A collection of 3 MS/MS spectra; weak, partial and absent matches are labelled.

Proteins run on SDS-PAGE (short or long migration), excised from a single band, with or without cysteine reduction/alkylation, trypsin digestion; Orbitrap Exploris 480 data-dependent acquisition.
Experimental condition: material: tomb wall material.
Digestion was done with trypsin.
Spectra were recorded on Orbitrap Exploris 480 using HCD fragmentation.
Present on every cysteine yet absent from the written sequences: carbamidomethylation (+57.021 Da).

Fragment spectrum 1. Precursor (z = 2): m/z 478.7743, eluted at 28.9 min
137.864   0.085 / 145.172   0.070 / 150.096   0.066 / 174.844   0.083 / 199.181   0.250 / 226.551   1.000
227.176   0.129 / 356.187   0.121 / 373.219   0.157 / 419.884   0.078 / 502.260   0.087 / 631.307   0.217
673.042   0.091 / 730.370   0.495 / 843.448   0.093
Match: IIEVEPTR, highly likely
Theoretical neutral mass: 955.5338 Da
Precursor error: +0.2 ppm
Peak assignments: y(3) +PTR = 373.219, y(4) +E = 502.260, y(6) +EV = 730.370, y(7) +I = 843.448, b(2) +II = 227.176, y(3)-NH3 = 356.187, a(2) = 199.181

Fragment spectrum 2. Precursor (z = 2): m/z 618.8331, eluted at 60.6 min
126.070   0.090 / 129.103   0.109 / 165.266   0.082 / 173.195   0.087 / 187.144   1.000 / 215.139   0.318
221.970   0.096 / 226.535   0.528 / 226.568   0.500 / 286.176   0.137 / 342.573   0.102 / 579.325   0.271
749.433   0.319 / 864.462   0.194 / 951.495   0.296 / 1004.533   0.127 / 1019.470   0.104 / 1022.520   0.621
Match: TLASDGIGGLYR[Methyl], less likely
Peak assignments: y(5) = 579.325, y(7) +GI = 749.433, y(8) +D = 864.462, y(9) +S = 951.495, y(10) +A = 1022.520, b(2) +TL = 215.139, b(3) +A = 286.176, y(10)-H2O = 1004.533, a(2) = 187.144

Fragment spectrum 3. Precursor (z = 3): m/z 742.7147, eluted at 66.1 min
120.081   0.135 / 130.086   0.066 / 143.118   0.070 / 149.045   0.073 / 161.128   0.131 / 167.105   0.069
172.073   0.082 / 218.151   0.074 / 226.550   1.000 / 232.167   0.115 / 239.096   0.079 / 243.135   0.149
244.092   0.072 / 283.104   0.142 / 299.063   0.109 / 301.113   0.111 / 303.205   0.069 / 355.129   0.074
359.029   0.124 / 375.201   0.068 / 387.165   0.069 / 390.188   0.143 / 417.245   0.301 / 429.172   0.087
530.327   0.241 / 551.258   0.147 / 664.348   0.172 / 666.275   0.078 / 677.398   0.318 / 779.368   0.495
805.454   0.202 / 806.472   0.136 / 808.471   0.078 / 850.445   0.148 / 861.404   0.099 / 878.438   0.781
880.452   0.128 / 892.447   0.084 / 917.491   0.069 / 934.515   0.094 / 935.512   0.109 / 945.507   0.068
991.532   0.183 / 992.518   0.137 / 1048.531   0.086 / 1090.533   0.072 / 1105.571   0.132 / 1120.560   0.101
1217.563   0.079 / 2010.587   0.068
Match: VNEHLEGLRERISDMDIAK via the M+1 peak, less likely; or VN[Deamidated]EHLEGLRERISDMDIAK, less likely
Deamidation and a 13C precursor both add about 1 Da.
Peak assignments (first sequence): y(2) +AK = 218.151, y(9) = 1048.531, b(7) = 779.368, b(7) 2+ = 390.188, b(8) +L = 892.447, y(1)-NH3 = 130.086